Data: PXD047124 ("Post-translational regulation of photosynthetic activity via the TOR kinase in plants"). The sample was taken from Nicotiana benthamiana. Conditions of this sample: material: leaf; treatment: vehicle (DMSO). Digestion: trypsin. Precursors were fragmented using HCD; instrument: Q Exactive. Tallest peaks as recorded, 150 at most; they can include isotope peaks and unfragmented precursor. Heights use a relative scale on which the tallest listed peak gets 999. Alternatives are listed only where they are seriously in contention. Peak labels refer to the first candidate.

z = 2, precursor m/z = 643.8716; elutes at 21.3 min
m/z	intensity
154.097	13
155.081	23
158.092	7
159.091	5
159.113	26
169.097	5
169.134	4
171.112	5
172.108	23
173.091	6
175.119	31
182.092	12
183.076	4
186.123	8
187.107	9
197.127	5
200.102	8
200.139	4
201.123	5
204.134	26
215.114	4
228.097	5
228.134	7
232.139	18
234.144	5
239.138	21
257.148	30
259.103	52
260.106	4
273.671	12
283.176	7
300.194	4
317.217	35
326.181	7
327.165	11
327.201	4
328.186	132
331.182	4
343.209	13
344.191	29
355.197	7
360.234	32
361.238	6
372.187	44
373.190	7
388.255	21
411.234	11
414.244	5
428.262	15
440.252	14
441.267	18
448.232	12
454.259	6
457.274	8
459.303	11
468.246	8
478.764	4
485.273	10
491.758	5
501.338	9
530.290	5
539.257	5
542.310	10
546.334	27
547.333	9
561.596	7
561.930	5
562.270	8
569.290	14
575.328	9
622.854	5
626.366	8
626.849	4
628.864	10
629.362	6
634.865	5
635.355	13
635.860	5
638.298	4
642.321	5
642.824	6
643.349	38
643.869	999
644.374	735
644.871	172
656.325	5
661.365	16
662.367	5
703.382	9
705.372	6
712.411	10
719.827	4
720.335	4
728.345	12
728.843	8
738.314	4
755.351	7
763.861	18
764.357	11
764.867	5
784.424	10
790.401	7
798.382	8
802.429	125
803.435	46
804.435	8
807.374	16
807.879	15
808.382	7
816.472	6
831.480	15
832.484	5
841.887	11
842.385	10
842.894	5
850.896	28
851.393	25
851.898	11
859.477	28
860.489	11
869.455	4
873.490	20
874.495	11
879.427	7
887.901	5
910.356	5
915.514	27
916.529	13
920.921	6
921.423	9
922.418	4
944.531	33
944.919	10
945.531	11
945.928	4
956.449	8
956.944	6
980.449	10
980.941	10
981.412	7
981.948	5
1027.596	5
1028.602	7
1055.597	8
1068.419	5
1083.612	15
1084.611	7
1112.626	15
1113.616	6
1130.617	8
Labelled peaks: [(643.869, "precursor(2+)"), (644.374, "precursor(2+) 13C"), (644.871, "precursor(2+) 13C2"), (944.531, "y9"), (175.119, "y1"), (859.477, "b8"), (159.113, "a2"), (873.490, "y8"), (232.139, "y2"), (1112.626, "b11"), (428.262, "y4"), (1083.612, "y10-NH3"), (831.480, "a8"), (343.209, "b3"), (635.355, "precursor-NH3(2+)"), (411.234, "y4-NH3"), (945.531, "y9 13C"), (874.495, "y8 13C"), (712.411, "b7"), (542.310, "y10-NH3(2+)"), (187.107, "b2"), (575.328, "y5"), (703.382, "y6"), (1055.597, "b10"), (1084.611, "y10-NH3 13C"), (326.181, "b3-NH3"), (158.092, "y1-NH3"), (816.472, "y7"), (634.865, "precursor-H2O(2+)"), (1027.596, "a10"), (832.484, "a8 13C"), (414.244, "b4"), (635.860, "precursor-NH3(2+) 13C"), (169.097, "b2-H2O"), (478.764, "b9(2+)"), (215.114, "y2-NH3")]
Rank 1: SVRAGLQFPVGR (prob. 99%)
Modified residues: none
Formula: C57H95N19O15
Mass error: +2.4 ppm
Matched intensity: 60%
Bond coverage: 10 of 11
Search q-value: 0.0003